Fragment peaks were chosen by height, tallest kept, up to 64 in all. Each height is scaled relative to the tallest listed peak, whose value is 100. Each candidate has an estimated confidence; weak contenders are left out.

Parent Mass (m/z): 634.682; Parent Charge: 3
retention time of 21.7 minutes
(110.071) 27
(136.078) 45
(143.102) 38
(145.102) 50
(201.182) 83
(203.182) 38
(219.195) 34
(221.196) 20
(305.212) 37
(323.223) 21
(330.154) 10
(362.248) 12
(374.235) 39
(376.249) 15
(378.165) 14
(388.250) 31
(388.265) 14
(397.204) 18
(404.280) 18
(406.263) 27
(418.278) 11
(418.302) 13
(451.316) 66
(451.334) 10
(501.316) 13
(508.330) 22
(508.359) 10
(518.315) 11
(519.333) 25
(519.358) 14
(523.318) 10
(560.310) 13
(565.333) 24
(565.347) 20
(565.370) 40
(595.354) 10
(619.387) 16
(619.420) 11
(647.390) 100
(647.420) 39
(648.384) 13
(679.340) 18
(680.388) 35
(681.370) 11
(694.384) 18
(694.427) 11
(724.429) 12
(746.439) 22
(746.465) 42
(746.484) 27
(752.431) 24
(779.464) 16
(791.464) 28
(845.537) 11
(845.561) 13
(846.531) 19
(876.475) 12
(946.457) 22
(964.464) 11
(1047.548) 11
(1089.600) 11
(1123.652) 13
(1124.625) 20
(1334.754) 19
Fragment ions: 647.390: b3; 451.316: y1; 136.078: imm Y; 746.465: b4; 565.370: y3; 305.212: whole tag; 680.388: y4; 406.263: b1; 519.333: b2; 508.330: y2; 779.464: y5; 378.165: int VYD; 648.384: b3 iso1; 1123.652: b7; 501.316: b2-H2O; 876.475: y6-H2O; 619.420: a3; 845.537: b5
Top hit: [+304.2054]-TLQVVYDVN[+0.9840]GGK[+304.2054] (prob. 99%)
Modified residues: an iTRAQ 8-plex tag on the N-terminus, deamidation on N9 and an iTRAQ 8-plex tag on K12 | Formula: C71[13C]14H140N20[15N]2O26 | Calculated mass: 1901.0720 Da | Matched intensity: 36% | Bonds covered: 10 of 11 | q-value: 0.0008 | Observed mass: 1901.024 Da

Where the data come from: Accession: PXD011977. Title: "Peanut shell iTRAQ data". The sample was taken from Arachis hypogaea. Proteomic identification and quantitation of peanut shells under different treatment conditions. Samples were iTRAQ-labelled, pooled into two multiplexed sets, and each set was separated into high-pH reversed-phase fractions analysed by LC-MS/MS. Sample details: run type: fraction series; material: shell; extract: high-pH reversed-phase peptide fraction; itraq channels: mixed treatment conditions. The digest was prepared with trypsin. The instrument in this experiment was TripleTOF 5600.